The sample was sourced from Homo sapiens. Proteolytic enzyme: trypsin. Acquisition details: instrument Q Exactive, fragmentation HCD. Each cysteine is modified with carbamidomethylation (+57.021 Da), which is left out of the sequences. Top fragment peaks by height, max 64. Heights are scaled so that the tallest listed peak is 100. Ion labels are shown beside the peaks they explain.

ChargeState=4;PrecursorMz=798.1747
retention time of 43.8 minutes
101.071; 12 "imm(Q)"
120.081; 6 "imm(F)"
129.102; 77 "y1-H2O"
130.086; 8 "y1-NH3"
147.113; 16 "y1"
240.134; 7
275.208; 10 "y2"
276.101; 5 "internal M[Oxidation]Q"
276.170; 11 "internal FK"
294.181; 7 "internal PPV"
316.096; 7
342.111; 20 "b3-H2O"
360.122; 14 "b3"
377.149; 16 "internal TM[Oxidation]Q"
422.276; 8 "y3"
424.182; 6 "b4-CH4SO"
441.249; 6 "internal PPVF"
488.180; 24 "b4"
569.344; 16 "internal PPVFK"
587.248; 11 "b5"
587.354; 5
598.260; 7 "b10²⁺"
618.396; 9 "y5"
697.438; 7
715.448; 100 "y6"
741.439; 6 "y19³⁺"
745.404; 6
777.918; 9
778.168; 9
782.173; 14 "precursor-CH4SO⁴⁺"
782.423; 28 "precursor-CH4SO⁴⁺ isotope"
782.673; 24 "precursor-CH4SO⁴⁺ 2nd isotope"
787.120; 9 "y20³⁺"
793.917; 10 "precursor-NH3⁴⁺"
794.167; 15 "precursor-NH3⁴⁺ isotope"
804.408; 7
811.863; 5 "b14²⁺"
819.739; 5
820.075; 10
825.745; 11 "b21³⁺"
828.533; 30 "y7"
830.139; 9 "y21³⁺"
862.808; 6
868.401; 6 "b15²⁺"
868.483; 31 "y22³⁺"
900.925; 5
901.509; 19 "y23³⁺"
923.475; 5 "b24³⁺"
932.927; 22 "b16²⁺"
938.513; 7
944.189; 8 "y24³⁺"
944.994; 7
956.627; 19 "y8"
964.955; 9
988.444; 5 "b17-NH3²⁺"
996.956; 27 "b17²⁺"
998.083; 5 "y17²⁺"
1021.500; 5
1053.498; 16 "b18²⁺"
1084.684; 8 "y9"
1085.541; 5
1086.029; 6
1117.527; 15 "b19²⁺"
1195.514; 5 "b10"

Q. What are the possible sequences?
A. [Gln->pyro-Glu]-QTM[Oxidation]QVDEHARPQTTLEQLQKLPPVFKK (0.99)

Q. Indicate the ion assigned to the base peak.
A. The peak at m/z 715.448 is the ion y6, which here means the last 6 residues (PPVFKK), charge 1+.

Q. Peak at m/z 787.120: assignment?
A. The ion y20³⁺ accounts for m/z 787.120: the last 20 residues (HARPQTTLEQLQKLPPVFKK), charge 3+.